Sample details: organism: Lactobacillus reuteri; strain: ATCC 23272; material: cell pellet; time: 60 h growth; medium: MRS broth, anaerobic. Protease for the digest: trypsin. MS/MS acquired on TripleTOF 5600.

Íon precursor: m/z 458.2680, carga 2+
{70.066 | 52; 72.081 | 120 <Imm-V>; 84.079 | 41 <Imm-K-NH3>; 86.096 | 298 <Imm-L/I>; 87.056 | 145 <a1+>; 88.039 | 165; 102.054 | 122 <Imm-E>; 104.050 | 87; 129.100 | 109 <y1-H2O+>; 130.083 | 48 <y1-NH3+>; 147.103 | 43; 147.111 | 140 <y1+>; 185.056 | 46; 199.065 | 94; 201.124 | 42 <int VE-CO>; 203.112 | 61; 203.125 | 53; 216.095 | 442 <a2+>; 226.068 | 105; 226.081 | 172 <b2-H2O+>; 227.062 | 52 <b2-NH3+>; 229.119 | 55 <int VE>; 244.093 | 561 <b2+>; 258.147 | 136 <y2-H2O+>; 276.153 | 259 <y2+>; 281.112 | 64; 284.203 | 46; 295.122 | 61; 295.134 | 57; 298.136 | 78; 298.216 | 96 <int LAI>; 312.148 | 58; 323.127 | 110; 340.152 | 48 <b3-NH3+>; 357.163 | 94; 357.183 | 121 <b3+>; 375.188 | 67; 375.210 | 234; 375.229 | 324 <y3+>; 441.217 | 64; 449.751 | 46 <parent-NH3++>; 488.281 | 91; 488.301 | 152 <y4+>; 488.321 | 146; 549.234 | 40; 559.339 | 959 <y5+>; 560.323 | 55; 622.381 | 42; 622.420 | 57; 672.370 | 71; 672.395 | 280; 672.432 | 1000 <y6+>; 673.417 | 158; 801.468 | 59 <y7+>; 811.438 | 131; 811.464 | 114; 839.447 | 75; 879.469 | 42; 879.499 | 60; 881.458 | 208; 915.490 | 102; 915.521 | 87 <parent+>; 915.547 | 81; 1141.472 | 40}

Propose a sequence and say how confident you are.
NELAIVEK (confidence 0.99)

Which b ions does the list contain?
b2 and b3.

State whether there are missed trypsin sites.
No.

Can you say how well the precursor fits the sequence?
A theoretical m/z of 458.2609 puts the error at +15.4 ppm.

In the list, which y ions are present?
y1, y2, y3, y4, y5, y6 and y7.